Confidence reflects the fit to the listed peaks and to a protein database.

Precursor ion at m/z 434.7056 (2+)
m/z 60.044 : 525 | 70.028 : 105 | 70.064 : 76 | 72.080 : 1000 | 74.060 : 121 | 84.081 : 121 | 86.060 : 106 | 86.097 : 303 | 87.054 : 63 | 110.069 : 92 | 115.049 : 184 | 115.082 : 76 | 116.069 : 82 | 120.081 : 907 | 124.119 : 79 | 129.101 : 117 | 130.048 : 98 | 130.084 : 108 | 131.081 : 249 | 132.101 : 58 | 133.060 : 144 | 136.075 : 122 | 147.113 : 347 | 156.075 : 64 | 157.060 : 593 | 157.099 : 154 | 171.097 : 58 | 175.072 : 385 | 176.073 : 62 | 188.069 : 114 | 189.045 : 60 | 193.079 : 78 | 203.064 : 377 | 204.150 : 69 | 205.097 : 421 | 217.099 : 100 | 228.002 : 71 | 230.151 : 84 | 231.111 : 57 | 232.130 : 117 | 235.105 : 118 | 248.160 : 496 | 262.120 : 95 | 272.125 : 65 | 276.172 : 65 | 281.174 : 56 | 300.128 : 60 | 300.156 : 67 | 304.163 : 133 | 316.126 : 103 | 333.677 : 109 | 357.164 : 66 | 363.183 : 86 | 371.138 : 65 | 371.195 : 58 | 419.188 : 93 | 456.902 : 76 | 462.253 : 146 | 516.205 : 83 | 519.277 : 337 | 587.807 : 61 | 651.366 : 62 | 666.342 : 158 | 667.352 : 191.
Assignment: SDFGVDTK
ID confidence: 99%
Calculated mass: 867.3974 Da
Mass error: -0.9 ppm
Share of listed intensity explained: 57%
Bond coverage: 6 of 7
Precursor neutral mass: 867.397 Da
Order not fixed by the main ion series: S1-D2
Fragment matches: a1 (60.04) | imm(V) (72.08) | imm(T) (74.06) | imm(K-NH3) (84.08) | imm(F) (120.08) | y1-H2O (129.10) | y1-NH3 (130.08) | y1 (147.11) | a2 (175.07) | b2 (203.06) | FG internal (205.10) | y2-H2O (230.15) | y2 (248.16) | GVD internal (272.13) | FGV internal (304.16) | y6++ (333.68) | y3 (363.18) | DFGV internal (419.19) | y4 (462.25) | y5 (519.28) | y6 (666.34)

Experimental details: The study asks which protein-level interactions mediate sperm competition and sperm preservation in the leaf-cutting ant Atta colombica. Pooled male seminal fluid was either kept un-inseminated or artificially inseminated into virgin queens and recovered from the spermatheca after 30 min or 12 h (4 biological replicates each), and compared by 2D DIGE. Differentially abundant gel spots were excised and identified by LC-MS/MS. Protease for the digest: trypsin. Instrument | 6550 iFunnel Q-TOF LC/MS.